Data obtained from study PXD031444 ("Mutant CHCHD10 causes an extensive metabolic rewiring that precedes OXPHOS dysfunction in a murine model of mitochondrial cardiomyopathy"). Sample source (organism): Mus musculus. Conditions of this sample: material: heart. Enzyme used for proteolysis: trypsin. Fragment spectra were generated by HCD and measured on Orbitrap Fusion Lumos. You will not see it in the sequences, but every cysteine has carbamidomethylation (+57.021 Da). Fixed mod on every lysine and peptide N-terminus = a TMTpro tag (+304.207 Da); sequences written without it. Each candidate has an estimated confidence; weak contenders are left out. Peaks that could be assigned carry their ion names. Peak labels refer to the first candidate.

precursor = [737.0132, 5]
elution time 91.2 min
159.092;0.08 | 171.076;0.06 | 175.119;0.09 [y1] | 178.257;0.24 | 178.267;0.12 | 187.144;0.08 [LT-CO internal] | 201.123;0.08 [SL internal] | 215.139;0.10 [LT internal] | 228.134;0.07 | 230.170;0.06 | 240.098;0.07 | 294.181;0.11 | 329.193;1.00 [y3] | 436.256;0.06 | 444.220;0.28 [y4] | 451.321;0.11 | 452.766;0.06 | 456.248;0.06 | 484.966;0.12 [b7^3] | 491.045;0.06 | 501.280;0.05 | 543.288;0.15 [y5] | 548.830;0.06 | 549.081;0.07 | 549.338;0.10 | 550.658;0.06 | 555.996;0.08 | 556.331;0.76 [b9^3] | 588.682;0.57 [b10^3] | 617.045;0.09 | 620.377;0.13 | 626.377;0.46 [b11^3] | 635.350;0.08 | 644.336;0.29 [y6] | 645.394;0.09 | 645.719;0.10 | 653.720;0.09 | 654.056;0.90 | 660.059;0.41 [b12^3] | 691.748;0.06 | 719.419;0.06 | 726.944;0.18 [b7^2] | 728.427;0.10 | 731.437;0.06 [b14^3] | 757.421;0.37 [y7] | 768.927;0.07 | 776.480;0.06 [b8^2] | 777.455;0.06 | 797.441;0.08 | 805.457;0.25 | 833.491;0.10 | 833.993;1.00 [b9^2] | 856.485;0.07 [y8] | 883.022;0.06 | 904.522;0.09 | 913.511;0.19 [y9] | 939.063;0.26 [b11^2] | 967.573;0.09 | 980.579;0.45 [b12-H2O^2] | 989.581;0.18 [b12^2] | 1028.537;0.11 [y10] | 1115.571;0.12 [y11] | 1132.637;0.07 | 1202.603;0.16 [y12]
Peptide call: KYRIPADVDPLTITSSLSSDGVLTVN(+0.98)GPR
Match probability: 99%
Monoisotopic mass: 3680.0282 Da; Cleavages seen: 18 of 28; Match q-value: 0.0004; Protein match: Alpha-crystallin B chain (Cryab, P23927); Residues: 121-149; Taxon: Mus musculus; Order taken from the database: K1-D7, I13-T14, S15-L17, G27-P28